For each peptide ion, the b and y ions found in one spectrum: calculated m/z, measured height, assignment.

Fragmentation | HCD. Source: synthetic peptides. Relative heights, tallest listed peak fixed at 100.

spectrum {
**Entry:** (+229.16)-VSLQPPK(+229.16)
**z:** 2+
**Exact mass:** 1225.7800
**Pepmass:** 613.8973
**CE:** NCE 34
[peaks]
329.239 | 31 (b1); 376.276 | 31 (y1); 416.271 | 21 (b2); 473.328 | 17 (y2); 529.355 | 25 (b3); 570.381 | 100 (y3); 657.413 | 70 (b4); 698.440 | 7 (y4); 754.466 | 1 (b5); 811.524 | 3 (y5);
898.556 | 11 (y6)
}

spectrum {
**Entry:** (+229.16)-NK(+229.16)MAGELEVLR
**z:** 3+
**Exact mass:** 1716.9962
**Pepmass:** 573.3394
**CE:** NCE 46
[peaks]
175.119 | 100 (y1); 288.203 | 12 (y2); 344.213 | 22 (b1); 351.239 | 17 (b2^2); 387.271 | 26 (y3); 416.759 | 14 (b3^2); 452.278 | 13 (b4^2); 480.789 | 24 (b5^2); 516.314 | 5 (y4); 545.310 | 99 (b6^2);
601.852 | 20 (b7^2); 629.398 | 15 (y5); 666.373 | 14 (b8^2); 687.902 | 2 (y10^2); 758.441 | 3 (y6); 772.450 | 1 (b10^2); 815.462 | 8 (y7); 832.512 | 2 (b3); 886.499 | 9 (y8); 960.570 | 2 (b5);
1017.540 | 8 (y9); 1089.613 | 5 (b6); 1202.697 | 1 (b7); 1331.739 | 3 (b8)
}

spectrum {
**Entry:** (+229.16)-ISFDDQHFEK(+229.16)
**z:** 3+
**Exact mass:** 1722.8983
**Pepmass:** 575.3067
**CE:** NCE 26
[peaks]
343.254 | 5 (b1); 376.276 | 22 (y1); 395.226 | 54 (y4^2); 430.286 | 3 (b2); 459.256 | 42 (y5^2); 505.318 | 64 (y2); 516.769 | 24 (y6^2); 536.767 | 65 (b7^2); 577.355 | 5 (b3); 610.301 | 25 (b8^2);
652.387 | 100 (y3); 674.822 | 14 (b9^2); 691.333 | 5 (y9^2); 692.382 | 28 (b4); 789.446 | 10 (y4); 807.409 | 89 (b5); 935.467 | 70 (b6); 1072.526 | 2 (b7)
}

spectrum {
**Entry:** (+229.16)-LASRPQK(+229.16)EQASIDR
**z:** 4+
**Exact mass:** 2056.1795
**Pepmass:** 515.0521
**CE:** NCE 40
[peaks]
175.119 | 100 (y1); 202.119 | 1 (y3^2); 290.146 | 5 (y2); 329.216 | 11 (b4^2); 343.254 | 13 (b1); 403.230 | 4 (y3); 413.936 | 2 (b7^3); 414.291 | 19 (b2); 441.772 | 1 (b6^2); 456.950 | 11 (b8^3);
467.595 | 4 (y10^3); 490.262 | 11 (y4); 499.637 | 8 (b9^3); 501.323 | 11 (b3); 523.316 | 8 (b10^3); 548.639 | 1 (y12^3); 552.326 | 19 (b11^3); 561.299 | 16 (y5); 572.318 | 7 (y13^3); 588.333 | 13 (y8^2);
590.021 | 4 (b12^3); 628.363 | 55 (b13^3); 652.362 | 4 (y9^2); 684.922 | 1 (b8^2); 689.358 | 13 (y6); 700.888 | 33 (y10^2); 748.951 | 3 (b9^2); 754.477 | 1 (b5); 778.939 | 1 (y11^2); 784.470 | 2 (b10^2);
818.400 | 10 (y7); 822.455 | 2 (y12^2); 827.986 | 7 (b11^2); 857.974 | 4 (y13^2); 882.536 | 2 (b6)
}